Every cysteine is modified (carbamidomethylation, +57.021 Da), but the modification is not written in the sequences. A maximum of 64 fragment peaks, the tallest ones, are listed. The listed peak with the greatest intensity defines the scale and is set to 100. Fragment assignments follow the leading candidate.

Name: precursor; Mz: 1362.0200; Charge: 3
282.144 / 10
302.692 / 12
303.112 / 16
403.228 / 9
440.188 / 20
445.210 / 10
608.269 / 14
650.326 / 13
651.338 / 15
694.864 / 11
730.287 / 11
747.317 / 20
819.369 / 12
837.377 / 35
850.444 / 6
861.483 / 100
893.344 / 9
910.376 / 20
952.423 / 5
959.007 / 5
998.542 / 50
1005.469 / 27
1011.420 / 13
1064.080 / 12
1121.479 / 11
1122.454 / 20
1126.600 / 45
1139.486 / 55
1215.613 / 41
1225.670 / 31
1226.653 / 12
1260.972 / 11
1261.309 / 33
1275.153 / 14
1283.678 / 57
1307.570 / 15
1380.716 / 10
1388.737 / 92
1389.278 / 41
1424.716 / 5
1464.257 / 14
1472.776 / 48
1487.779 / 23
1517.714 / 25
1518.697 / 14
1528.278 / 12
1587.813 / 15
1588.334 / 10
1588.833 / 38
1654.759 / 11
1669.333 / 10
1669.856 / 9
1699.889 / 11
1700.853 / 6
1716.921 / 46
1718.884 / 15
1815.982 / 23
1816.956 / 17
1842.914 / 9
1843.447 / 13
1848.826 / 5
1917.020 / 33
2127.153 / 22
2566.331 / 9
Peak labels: y3 +LDR 403.228 | y5 +TF 651.338 | y7 +PI 861.483 | y8 +H 998.542 | y9 +Q 1126.600 | y10 +V 1225.670 | y11 +Y 1388.737 | y11²⁺ 694.864 | y12 +V 1487.779 | y13 +T 1588.833 | y14 +Q 1716.921 | y15 +V 1815.982 | y16 +T 1917.020 | y16²⁺ 959.007 | y18 +PI 2127.153 | y18²⁺ 1064.080 | y22 2566.331 | y22²⁺ 1283.678 | y26²⁺ 1472.776 | b3 +GMN 303.112 | b7 747.317 | b8 +Y 910.376 | b9 +T 1011.420 | b10 +Q 1139.486 | b12 +PA 1307.570 | b14 +PI 1517.714 | y14-NH3 1699.889 | y14-NH3²⁺ 850.444 | y21-NH3²⁺ 1226.653 | y22-NH3²⁺ 1275.153 | y26-NH3²⁺ 1464.257 | y27-NH3²⁺ 1528.278 | b7-NH3 730.287 | b8-NH3 893.344 | b10-H2O 1121.479 | b10-NH3 1122.454 | int(PPS) 282.144 | int(PNNN) 440.188 | int(PPSY) 445.210 | int(PPSYY) 608.269 | int(PIPNNN) 650.326
Peptide call: GMNPPSYYTQPAPIPNNNPITVQTVYVQHPITFLDR picked at isotope +1
Assignment confidence: 0.90
Modifications: none; Theoretical neutral mass: 4082.0360 Da; Organism: Homo sapiens; Neutral mass: 4083.038 Da (M+1 peak); Residues the ladder does not order: G1-N3, P4-Y7, P11-A12, P13-I14, P15-N18, P19-I20, P30-I31, T32-F33, L34-R36

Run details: Taxon: Homo sapiens. Recorded for this sample: strain: OVISE; material: cultured cells; genotype: ARID1A mutant with tet-inducible wild-type ARID1A; treatment: doxycycline (ARID1A induction); dose: 1 µg/ml; time: 96 h; medium: RPMI 1640 with 10% fetal calf serum. The protease used was trypsin. Peptide fragmentation: HCD.